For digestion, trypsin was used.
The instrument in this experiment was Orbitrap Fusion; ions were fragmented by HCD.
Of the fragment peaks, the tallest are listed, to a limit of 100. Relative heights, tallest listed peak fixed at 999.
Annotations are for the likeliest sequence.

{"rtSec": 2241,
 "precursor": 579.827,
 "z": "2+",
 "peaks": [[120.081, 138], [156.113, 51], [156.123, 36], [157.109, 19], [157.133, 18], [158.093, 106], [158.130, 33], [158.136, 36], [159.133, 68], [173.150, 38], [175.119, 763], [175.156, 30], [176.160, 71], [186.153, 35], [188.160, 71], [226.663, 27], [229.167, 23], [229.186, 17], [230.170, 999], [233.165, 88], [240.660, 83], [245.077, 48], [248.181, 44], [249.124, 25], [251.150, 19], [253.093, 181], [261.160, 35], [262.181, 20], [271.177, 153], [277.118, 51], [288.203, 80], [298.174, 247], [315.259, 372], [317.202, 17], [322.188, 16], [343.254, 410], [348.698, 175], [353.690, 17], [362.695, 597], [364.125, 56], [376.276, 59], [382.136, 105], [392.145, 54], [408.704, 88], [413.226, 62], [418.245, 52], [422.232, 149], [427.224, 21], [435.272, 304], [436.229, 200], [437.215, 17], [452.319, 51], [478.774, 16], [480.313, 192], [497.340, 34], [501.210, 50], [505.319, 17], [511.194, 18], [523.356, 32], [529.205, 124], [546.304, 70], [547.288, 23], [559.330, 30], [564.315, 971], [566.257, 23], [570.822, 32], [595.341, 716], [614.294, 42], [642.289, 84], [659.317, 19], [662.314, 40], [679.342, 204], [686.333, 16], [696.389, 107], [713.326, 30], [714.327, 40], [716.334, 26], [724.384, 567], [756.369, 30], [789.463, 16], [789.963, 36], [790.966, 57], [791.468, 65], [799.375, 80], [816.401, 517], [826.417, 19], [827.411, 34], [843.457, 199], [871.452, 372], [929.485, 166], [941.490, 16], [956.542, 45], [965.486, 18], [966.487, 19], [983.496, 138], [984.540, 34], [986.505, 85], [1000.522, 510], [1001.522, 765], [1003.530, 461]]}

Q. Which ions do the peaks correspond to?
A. 175.12 is y1+ +R, 288.20 is y2+ +I, 435.27 is y3+ +F, 564.32 is y4+ +E, 679.34 is y5+ +D, 816.40 is y6+ +H, 408.70 is y6++, 343.25 is b1+ +[+229.1629]-I, 480.31 is b2+ +H, 595.34 is b3+ +D, 724.38 is b4+ +E, 362.70 is b4++, 871.45 is b5+ +F, 436.23 is b5++, 984.54 is b6+ +I, 157.11 is y1-H2O+, 158.09 is y1-NH3+, 271.18 is y2-NH3+, 418.25 is y3-NH3+, 546.30 is y4-H2O+, 547.29 is y4-NH3+, 662.31 is y5-NH3+, 799.38 is y6-NH3+, 353.69 is b4-H2O++, 427.22 is b5-H2O++, 315.26 is a1+, 452.32 is a2+, 696.39 is a4+, 843.46 is a5+, 956.54 is a6+, 570.82 is parent-H2O++, 233.17 is FI-CO internal, 245.08 is DE internal, 249.12 is EF-CO internal, 253.09 is HD internal, 261.16 is FI internal, 277.12 is EF internal, 364.13 is HDE-H2O internal, 382.14 is HDE internal, 392.15 is DEF internal, 529.21 is HDEF internal, 120.08 is imm. F, 230.17 is whole tag

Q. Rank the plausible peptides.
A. [+229.1629]-IHDEFIR
Chance of being right: 99%
Alternatives: none found

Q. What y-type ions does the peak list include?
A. y1, y2, y3, y4, y5 and y6.

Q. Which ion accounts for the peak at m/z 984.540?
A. m/z 984.540 = b6+; the first 6 residues (IHDEFI), charge 1+.

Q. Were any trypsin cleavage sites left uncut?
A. Zero.